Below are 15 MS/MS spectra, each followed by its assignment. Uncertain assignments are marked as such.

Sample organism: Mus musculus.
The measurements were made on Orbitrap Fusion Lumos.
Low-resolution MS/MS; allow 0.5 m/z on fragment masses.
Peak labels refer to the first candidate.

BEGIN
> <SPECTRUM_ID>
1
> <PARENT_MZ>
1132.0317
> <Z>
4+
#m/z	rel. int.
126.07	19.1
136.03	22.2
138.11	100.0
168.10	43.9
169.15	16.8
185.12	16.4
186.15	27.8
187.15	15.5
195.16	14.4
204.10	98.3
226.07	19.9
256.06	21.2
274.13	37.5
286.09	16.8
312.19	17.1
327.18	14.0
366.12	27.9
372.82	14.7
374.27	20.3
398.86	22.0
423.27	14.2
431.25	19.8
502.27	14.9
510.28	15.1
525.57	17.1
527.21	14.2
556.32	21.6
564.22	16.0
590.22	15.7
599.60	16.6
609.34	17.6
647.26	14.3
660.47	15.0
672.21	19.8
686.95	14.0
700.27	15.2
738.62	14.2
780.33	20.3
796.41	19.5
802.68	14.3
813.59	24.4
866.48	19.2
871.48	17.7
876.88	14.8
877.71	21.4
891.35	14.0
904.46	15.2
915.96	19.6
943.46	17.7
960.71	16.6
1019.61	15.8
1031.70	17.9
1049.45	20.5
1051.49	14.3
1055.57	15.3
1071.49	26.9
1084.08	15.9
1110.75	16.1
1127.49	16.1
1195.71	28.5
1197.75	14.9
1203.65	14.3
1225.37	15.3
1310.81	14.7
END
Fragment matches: none made
Assignment: unassigned

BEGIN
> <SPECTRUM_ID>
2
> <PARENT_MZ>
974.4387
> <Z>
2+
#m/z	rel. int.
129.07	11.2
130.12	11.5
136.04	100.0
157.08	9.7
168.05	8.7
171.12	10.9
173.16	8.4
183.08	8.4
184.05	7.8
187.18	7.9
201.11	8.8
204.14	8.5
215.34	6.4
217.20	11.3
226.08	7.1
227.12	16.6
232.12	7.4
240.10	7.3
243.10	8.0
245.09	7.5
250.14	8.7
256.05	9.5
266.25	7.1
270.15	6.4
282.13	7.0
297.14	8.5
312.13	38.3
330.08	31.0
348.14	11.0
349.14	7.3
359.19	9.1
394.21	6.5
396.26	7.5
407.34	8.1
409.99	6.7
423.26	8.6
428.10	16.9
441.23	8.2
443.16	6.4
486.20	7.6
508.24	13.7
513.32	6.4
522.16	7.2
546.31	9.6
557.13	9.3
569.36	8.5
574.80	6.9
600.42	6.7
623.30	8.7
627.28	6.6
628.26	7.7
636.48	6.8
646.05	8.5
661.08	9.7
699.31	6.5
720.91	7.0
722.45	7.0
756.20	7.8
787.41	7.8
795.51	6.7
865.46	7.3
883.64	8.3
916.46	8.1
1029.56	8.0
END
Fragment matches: none made
Assignment: no reliable match

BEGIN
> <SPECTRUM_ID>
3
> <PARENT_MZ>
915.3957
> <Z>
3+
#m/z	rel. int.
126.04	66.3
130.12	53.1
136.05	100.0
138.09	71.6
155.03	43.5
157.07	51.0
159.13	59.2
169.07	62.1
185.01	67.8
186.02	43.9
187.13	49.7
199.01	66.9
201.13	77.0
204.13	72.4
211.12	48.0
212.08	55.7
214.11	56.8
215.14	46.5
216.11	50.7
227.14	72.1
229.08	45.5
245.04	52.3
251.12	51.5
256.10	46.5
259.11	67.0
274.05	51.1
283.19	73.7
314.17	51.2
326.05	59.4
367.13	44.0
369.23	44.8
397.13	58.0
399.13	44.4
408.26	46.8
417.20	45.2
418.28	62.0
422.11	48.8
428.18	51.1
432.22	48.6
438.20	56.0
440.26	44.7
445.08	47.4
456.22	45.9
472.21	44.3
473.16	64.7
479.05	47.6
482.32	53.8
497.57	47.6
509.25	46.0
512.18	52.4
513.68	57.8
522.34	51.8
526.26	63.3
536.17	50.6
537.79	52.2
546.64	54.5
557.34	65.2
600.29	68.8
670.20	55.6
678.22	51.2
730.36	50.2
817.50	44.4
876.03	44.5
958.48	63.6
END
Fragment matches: none made
Assignment: no peptide assigned

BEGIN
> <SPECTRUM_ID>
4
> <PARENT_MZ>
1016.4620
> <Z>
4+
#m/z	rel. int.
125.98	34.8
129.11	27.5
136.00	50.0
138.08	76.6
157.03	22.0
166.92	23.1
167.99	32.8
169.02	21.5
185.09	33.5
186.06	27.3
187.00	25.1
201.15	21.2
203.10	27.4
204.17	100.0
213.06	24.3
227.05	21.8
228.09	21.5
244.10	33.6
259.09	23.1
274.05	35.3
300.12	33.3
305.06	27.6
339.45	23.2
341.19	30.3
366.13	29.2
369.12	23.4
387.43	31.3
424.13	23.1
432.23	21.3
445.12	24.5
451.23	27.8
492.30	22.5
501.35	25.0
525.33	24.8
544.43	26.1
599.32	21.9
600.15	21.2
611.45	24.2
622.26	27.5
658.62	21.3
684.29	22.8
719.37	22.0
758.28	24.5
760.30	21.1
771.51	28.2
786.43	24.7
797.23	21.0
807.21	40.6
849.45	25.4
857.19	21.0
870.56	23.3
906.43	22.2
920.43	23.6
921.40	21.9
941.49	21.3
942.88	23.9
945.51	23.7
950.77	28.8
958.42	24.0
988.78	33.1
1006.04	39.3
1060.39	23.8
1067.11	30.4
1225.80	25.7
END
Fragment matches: none made
Assignment: no peptide assigned

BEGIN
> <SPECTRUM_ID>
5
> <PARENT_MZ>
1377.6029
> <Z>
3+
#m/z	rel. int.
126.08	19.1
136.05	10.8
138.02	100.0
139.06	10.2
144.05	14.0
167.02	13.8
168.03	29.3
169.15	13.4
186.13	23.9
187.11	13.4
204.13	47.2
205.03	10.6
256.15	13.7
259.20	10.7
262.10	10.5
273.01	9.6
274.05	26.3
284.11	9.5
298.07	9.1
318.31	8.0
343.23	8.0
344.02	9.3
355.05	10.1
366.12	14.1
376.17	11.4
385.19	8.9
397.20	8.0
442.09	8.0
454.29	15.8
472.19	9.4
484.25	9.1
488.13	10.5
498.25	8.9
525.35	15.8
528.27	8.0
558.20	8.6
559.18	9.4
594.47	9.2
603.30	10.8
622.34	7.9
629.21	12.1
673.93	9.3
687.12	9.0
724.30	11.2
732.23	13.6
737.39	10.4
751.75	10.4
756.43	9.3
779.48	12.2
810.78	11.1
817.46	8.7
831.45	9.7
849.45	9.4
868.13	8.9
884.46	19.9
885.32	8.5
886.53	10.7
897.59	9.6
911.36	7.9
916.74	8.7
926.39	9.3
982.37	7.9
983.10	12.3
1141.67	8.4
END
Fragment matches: none made
Assignment: unassigned

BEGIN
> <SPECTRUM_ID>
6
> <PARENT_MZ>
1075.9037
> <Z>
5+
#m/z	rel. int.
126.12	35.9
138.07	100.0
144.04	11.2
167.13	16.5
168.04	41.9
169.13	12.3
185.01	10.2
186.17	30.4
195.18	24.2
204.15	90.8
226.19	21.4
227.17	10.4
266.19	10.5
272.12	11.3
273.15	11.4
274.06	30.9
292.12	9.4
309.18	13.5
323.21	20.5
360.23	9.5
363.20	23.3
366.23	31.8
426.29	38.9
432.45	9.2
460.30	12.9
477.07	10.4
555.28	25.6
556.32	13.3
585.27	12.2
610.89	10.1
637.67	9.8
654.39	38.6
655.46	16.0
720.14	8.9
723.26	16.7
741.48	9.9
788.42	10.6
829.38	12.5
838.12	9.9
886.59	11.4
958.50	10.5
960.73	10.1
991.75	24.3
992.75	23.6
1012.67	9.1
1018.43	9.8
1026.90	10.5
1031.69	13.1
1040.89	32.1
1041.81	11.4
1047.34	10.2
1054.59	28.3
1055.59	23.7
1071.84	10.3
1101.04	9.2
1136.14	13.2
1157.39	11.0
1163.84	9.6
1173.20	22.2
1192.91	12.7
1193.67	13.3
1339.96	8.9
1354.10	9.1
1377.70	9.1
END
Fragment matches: none made
Assignment: no confident match

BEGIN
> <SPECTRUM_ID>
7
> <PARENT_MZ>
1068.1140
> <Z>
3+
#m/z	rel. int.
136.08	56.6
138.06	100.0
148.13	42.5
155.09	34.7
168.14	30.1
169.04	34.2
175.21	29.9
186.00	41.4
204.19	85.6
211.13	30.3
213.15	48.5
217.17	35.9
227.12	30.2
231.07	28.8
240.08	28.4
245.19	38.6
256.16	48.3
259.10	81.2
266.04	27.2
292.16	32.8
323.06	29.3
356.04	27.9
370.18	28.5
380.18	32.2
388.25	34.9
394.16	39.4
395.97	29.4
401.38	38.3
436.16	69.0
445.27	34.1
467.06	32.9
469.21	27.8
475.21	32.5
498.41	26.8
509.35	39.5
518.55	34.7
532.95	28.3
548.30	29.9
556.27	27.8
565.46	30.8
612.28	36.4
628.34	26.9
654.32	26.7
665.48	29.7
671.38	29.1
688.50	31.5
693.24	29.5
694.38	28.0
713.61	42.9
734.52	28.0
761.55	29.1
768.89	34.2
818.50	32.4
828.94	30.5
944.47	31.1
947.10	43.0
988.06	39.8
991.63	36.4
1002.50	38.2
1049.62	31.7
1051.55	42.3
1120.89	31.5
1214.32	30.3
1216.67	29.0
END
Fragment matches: none made
Assignment: unidentified

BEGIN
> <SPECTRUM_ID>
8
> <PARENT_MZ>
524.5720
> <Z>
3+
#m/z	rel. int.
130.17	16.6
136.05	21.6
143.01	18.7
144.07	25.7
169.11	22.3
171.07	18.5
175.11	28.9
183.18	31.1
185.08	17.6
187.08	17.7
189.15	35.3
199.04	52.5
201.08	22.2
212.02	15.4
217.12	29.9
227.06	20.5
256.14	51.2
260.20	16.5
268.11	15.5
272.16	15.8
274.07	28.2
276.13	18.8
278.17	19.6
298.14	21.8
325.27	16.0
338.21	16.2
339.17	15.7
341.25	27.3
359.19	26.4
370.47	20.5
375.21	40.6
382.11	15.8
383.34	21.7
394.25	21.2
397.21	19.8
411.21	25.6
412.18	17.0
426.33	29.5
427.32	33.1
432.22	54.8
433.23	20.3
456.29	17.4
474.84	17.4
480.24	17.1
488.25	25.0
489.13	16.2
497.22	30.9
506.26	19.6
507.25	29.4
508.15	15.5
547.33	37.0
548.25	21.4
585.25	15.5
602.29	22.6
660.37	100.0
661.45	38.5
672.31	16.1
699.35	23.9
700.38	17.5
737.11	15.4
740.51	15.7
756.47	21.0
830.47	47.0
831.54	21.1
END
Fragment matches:
189.15	y1
432.22	y3
547.33	y4
660.37	y5
830.47	y6
375.21	b3
488.25	b4
433.23	y3 M+1
661.45	y5 M+1
831.54	y6 M+1
Assignment: LNM[Oxidation]LS[Phospho]SK[Acetyl]LDNEK[Acetyl] - low, 55%; alternatively LNM[Oxidation]LSS[Phospho]K[Acetyl]LDNEK[Acetyl] - low, 45%
The site of the modification is ambiguous.

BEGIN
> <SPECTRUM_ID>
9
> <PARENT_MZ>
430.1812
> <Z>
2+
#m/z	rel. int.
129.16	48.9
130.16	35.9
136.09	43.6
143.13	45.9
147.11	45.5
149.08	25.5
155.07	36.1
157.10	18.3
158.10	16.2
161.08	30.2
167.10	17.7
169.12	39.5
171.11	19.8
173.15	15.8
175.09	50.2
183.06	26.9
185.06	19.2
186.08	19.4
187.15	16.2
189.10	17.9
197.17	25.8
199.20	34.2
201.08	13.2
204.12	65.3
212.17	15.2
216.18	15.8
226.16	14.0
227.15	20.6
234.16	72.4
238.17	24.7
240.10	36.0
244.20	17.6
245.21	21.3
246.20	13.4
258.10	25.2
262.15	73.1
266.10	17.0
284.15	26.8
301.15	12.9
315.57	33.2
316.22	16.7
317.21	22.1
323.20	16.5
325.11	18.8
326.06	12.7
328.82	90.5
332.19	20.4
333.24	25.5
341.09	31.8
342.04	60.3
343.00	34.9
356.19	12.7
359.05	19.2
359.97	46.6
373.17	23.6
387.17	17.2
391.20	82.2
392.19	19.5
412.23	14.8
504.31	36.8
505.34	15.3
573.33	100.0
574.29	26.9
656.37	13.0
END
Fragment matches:
147.11	y1
234.16	y2
129.16	y1-H2O
216.18	y2-H2O
240.10	b2-H3PO4
Assignment: [Acetyl]-S[Phospho]KGSSGSK - very low, 35%; alternatively [Acetyl]-SKGS[Phospho]SGSK - very low, 30%; alternatively [Acetyl]-SKGSS[Phospho]GSK - very low, 15%
The site of the modification is ambiguous.

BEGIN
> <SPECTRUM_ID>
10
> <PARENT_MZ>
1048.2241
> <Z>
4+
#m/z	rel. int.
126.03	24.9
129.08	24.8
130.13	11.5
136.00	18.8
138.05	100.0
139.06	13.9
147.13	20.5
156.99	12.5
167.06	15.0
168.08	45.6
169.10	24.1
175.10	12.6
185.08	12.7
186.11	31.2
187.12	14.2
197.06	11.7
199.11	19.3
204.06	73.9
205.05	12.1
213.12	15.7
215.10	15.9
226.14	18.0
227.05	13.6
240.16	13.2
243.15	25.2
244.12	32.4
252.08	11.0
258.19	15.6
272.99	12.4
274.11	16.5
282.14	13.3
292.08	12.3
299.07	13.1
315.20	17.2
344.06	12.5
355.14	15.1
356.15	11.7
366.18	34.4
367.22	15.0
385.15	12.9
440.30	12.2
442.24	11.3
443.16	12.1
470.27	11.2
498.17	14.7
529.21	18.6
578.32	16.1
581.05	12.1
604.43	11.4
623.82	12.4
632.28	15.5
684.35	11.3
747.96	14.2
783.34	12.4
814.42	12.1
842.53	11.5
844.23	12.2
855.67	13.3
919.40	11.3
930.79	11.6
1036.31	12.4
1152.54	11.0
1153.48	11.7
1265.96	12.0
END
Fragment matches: none made
Assignment: no reliable match

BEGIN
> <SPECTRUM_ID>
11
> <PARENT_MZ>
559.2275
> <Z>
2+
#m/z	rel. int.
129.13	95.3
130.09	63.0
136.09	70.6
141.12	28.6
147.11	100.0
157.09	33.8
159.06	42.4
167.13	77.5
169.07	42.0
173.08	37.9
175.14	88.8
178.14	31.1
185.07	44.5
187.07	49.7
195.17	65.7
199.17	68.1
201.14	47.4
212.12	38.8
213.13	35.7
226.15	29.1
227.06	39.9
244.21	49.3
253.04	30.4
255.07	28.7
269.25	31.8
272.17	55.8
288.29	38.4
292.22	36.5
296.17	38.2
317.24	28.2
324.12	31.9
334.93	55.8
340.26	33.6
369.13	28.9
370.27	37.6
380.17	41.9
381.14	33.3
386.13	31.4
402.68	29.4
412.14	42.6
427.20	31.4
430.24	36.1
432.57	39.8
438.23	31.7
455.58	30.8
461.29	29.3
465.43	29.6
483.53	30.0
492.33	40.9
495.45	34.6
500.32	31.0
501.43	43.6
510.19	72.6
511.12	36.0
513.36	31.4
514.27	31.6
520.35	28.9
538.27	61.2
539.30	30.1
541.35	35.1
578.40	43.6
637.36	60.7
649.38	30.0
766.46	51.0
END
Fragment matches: none made
Assignment: unidentified

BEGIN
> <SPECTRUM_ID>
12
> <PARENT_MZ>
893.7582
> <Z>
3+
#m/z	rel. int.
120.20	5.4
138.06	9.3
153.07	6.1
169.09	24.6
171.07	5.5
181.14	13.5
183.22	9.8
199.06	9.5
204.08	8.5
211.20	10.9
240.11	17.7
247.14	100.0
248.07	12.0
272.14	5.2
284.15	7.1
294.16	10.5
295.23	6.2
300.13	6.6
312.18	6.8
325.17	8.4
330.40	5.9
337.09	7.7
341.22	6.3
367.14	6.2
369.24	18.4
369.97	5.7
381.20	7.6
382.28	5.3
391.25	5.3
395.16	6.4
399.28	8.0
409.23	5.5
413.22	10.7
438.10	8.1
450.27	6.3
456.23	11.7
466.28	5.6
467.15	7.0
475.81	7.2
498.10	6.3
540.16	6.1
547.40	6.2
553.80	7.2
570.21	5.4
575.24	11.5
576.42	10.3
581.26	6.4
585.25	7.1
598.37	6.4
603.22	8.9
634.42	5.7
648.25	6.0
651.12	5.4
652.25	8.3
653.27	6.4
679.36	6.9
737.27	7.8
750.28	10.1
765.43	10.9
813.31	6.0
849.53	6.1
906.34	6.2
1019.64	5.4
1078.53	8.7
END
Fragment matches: none made
Assignment: none found

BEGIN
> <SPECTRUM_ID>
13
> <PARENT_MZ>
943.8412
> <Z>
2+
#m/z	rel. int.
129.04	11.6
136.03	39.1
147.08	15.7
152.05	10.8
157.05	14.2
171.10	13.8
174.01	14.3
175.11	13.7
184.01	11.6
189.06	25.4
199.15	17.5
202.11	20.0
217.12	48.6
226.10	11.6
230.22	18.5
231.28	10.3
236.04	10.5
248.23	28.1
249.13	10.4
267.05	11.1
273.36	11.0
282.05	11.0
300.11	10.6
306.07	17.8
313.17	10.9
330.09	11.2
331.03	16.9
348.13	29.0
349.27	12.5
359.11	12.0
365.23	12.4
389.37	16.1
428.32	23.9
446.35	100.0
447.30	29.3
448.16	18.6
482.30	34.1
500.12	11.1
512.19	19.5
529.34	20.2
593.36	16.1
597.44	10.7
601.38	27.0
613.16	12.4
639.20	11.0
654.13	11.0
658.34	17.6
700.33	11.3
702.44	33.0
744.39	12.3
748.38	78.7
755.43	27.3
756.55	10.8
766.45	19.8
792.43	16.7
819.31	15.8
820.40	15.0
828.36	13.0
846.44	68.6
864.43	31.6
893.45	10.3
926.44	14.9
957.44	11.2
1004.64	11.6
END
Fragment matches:
147.08	y1
248.23	y2
446.35	y4
593.36	y5
819.31	y7
601.38	y10(2+)
217.12	b2
331.03	b3
230.22	y2-H2O
428.32	y4-H2O
199.15	b2-H2O
313.17	b3-H2O
189.06	a2
658.34	a6
447.30	y4 M+1
Assignment: SENS[Phospho]STQSS[Phospho]PEM[Oxidation]PTTK - very low, 25%; alternatively SENSSTQS[Phospho]S[Phospho]PEM[Oxidation]PTTK - very low, 20%; alternatively SENSS[Phospho]TQSS[Phospho]PEM[Oxidation]PTTK - very low, 20%; alternatively SENSST[Phospho]QSS[Phospho]PEM[Oxidation]PTTK - very low, 15%
The site of the modification is ambiguous.

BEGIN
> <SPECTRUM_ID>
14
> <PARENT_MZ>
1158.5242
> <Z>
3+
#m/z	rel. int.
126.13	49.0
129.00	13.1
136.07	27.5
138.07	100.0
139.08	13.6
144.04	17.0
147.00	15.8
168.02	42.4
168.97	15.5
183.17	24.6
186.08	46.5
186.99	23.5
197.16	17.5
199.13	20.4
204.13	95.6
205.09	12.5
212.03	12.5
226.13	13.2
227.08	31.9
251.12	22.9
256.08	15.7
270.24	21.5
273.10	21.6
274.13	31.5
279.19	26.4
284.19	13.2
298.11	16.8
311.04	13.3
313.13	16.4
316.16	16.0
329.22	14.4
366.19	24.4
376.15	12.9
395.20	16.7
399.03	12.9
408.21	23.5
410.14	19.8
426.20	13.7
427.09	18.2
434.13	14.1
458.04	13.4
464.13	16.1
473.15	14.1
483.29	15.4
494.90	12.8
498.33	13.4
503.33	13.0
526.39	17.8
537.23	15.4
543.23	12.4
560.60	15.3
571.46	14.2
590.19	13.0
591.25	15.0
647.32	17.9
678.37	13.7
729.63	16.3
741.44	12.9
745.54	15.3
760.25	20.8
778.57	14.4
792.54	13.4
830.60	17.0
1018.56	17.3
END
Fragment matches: none made
Assignment: unassigned

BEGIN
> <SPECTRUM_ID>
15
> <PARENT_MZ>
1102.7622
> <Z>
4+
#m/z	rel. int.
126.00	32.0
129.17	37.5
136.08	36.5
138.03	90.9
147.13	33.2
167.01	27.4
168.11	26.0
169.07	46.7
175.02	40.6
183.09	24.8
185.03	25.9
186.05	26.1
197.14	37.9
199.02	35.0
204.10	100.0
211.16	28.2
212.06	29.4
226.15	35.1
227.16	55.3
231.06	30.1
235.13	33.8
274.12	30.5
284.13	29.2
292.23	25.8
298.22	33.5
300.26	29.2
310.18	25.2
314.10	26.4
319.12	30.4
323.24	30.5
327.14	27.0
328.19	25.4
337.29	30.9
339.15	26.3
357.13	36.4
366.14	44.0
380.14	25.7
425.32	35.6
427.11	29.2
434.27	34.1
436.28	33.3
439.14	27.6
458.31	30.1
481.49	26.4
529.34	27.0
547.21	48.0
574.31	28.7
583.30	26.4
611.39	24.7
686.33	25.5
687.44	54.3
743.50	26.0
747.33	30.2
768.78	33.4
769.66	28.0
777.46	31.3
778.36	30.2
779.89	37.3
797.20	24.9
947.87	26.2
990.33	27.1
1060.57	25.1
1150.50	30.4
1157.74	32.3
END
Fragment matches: none made
Assignment: unidentified